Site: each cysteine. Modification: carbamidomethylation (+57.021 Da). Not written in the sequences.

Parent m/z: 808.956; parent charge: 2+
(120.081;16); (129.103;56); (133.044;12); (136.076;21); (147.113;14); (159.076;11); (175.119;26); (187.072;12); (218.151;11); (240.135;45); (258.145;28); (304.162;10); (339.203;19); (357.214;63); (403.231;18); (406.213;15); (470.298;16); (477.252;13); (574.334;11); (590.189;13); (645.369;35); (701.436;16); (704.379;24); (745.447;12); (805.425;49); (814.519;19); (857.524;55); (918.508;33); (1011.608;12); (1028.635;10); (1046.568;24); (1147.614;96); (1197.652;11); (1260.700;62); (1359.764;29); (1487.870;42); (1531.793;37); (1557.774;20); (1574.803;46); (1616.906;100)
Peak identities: y1 = 147.11, y2 = 218.15, y4 = 406.21, y5 = 477.25, y8 = 704.38, y9 = 805.43, y10 = 918.51, y11 = 1046.57, y12 = 1147.61, y13 = 1260.70, y14 = 1359.76, y15 = 1487.87, b2 = 258.15, b3 = 357.21, b4 = 470.30, y1-H2O = 129.10, b2-H2O = 240.14, b3-H2O = 339.20, precursor = 1616.91, internal TG = 159.08
Matches:
* EKVITQLTGGLAGMAK (prob. 0.99)
Mods: none; Molecular formula: C70H125N19O22S; Calculated mass: 1615.8967 Da; Matched intensity: 64%; Neutral mass: 1615.897 Da; Order not shown by the fragments: G9-L11, G13-M14

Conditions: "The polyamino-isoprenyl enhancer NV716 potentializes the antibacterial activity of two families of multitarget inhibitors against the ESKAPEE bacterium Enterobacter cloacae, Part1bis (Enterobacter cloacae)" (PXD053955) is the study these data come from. Source organism: Enterobacter cloacae. Digestion was done with trypsin. The instrument was Q Exactive Plus. Fragment m/z values are singly charged equivalents where a charge could be assigned, and as recorded otherwise.